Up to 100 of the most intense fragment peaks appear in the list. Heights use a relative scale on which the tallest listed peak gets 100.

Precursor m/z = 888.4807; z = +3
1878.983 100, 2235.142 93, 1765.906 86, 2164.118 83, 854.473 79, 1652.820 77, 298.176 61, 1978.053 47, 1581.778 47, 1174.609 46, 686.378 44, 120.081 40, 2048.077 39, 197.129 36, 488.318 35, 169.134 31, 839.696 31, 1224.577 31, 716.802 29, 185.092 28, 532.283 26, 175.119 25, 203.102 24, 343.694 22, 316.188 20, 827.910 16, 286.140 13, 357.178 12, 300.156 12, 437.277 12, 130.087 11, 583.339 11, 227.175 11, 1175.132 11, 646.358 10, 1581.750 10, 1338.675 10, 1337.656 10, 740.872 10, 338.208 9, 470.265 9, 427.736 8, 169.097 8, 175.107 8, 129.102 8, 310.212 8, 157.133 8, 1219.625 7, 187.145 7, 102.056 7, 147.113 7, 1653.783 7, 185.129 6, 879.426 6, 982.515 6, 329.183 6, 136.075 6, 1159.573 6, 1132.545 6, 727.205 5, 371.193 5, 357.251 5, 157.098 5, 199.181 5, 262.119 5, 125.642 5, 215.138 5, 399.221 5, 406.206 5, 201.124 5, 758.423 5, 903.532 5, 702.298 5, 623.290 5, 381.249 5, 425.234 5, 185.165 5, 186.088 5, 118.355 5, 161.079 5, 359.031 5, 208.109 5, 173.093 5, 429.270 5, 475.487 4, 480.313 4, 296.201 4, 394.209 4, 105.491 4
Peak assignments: 175.119: y(1) +R; 488.318: y(4) +SLL; 903.532: y(8); 1219.625: y(11) +SND; 740.872: y(14)^2+ +GGF; 1581.778: y(15) +T; 1652.820: y(16) +A; 1765.906: y(17) +L; 1878.983: y(18) +I; 1978.053: y(19) +V; 2164.118: y(21) +DA; 2235.142: y(22) +A; 1174.609: y(23)^2+ +L; 203.102: b(2) +TT; 316.188: b(3) +I; 429.270: b(4) +L; 686.378: b(7) +ADA; 329.183: y(6)-NH3^2+; 185.092: b(2)-H2O; 298.176: b(3)-H2O; 175.107: a(2); 157.133: internal LA-CO; 173.093: internal AT; 185.129: internal LA; 187.145: internal TI-CO; 197.129: internal TI-H2O; 199.181: internal IL-CO; 201.124: internal SL; 215.138: internal TI; 227.175: internal IL; 262.119: internal GGF; 286.140: internal DAV; 300.156: internal LAD; 357.178: internal ADAV; 371.193: internal LADA; 399.221: internal DAVI; 120.081: imm. F
Potential peptides:
* TTILADAVILATGGFSNDKTADSLLR	99%
Modified residues: none
Molecular formula: C116H195N31O40
Theoretical neutral mass: 2662.4178 Da
Error: +0.9 ppm
Precursor neutral mass: 2662.420 Da

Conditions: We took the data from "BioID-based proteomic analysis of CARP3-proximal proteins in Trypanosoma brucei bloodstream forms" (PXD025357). Sampled organism(s): Trypanosoma brucei. Sample conditions: material: cells; time: bloodstream form. Cleaved with trypsin. Measured on Q Exactive. Fragment m/z values are singly charged equivalents where a charge could be assigned, and as recorded otherwise.